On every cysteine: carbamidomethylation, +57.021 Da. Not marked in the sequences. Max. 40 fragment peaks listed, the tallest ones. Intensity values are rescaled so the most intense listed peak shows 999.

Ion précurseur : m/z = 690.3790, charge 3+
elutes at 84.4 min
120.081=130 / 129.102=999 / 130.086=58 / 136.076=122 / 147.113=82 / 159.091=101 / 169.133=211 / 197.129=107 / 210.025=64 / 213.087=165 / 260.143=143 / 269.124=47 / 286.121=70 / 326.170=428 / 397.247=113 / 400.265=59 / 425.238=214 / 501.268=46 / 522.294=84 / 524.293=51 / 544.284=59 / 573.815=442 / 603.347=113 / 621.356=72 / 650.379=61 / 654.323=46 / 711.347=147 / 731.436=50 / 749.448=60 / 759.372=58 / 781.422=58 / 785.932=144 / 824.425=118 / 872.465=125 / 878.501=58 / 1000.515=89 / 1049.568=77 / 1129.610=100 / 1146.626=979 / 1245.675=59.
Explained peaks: 147.113 (y1), 603.347 (y5), 731.436 (y6), 878.501 (y7), 1049.568 (y9), 1146.626 (y10), 573.815 (y10++), 1245.675 (y11), 785.932 (y14++), 711.347 (b6), 824.425 (b7), 129.102 (y1-H2O), 130.086 (y1-NH3), 1129.610 (y10-NH3), 286.121 (b2-NH3), 169.133 (int(PV-CO)), 197.129 (int(PV)), 213.087 (int(PD)), 269.124 (int(PGN)), 326.170 (int(PDL)), 425.238 (int(VPDL)), 522.294 (int(PVPDL)), 544.284 (int(PGNFK)), 621.356 (int(PVPDLV)), 120.081 (immonium F)
Putative peptide: (carb)-MKPVPDLVPGNFKSQLQK
P(correct): 0.75
Lower-ranked matches: anything else (prob. 0.25)
Observed mass: 2068.115 Da

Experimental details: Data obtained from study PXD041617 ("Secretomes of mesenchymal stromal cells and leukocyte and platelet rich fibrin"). In terms of species, the sample is from Homo sapiens. Sample conditions: material: L-PRF conditioned medium; extract: conditioned medium, 3 kDa ultrafiltration. The peptides result from digestion with trypsin. For these measurements the instrument was LTQ Orbitrap Elite and fragmentation was done by HCD.